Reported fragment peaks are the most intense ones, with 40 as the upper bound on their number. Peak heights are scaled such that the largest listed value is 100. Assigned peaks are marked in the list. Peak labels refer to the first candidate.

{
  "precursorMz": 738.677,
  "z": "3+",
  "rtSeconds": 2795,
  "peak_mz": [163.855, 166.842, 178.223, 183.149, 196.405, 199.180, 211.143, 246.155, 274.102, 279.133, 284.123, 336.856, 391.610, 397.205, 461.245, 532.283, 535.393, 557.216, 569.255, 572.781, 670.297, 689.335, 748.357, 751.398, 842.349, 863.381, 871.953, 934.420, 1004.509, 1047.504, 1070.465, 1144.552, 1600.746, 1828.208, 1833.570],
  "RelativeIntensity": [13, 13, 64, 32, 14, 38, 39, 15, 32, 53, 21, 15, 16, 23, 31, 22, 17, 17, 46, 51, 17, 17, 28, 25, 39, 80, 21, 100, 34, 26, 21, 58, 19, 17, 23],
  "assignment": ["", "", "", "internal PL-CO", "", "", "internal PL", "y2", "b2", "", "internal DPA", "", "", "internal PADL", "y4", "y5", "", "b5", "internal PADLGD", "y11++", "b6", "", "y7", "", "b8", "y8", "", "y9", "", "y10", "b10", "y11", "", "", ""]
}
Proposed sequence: [Carbamidomethyl]-TDPADLGDVEPLADDTASQAR - 70%
Precursor neutral mass: 2213.009 Da

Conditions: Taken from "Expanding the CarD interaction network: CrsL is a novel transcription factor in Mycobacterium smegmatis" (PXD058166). The sample was sourced from Mycolicibacterium smegmatis. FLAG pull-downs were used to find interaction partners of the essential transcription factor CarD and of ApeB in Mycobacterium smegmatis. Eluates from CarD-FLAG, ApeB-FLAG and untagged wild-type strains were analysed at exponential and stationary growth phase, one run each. Sample details: material: cells; genotype: CarD-FLAG; treatment: anhydrotetracycline induction; dose: 1 ng/mL anhydrotetracycline; time: exponential phase (6 h); medium: Middlebrook 7H9 with 0.2% glycerol and 0.05% Tween 80; extract: anti-FLAG immunoprecipitation eluate. Proteins were proteolysed with trypsin. The measurements used Orbitrap Fusion Lumos as the mass spectrometer and HCD for fragmentation.